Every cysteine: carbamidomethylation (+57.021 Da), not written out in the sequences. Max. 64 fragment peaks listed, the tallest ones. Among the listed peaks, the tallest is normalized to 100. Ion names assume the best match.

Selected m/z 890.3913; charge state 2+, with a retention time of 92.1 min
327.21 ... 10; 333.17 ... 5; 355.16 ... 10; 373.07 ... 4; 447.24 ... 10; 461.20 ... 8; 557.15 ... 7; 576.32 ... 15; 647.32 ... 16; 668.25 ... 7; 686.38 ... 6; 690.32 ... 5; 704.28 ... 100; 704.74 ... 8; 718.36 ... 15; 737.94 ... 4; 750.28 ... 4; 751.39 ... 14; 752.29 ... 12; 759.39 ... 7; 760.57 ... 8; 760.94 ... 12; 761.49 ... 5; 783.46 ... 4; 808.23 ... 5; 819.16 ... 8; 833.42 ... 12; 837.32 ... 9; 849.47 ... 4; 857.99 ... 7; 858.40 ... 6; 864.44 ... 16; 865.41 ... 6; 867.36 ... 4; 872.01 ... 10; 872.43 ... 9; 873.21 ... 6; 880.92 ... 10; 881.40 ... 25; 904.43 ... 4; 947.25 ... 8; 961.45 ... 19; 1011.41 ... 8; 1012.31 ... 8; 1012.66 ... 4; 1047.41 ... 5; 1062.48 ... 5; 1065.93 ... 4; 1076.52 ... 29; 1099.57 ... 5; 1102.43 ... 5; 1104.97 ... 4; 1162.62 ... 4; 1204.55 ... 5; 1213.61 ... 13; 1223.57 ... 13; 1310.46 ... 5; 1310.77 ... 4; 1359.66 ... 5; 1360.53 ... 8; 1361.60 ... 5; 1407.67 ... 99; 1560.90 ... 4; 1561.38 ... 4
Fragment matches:
333.17,y2
461.20,y3
576.32,y4
647.32,y5
718.36,y6
833.42,y7
904.43,y8
961.45,y9
1076.52,y10
1223.57,y11
1310.46,y12
1407.67,y13
704.74,y13^2
760.94,y14^2
373.07,b4
557.15,b6
704.28,b7
1062.48,b11
1204.55,b13
355.16,b4-H2O
686.38,b7-H2O
858.40,b9-H2O
881.40,parent-H2O^2
What it could be:
1. DGSLPSFDGADAADQWK (prob. 99%)
PTMs: none; Monoisotopic mass: 1778.7748 Da; Error: -3.8 ppm; Intensity explained: 60%; Backbone bonds with an ion: 13 of 16; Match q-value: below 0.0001; From protein: glutamate--tRNA ligase (AB1Y20_009695, A0AB34K5V5); Precursor neutral mass: 1778.768 Da; Order not shown by the fragments: D1-S3, W16-K17

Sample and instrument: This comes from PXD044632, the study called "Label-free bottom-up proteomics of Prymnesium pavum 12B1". Sampled organism(s): Prymnesium parvum. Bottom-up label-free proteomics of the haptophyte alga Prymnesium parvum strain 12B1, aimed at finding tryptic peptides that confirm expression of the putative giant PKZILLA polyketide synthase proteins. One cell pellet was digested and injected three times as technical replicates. The sample: strain: 12B1; material: lyophilized cell pellet; extract: tryptic peptides (urea/SDS lysate). Enzyme: trypsin. Instrument: Orbitrap Fusion; fragmentation: CID. Expect fragment mass errors of up to 0.5 m/z.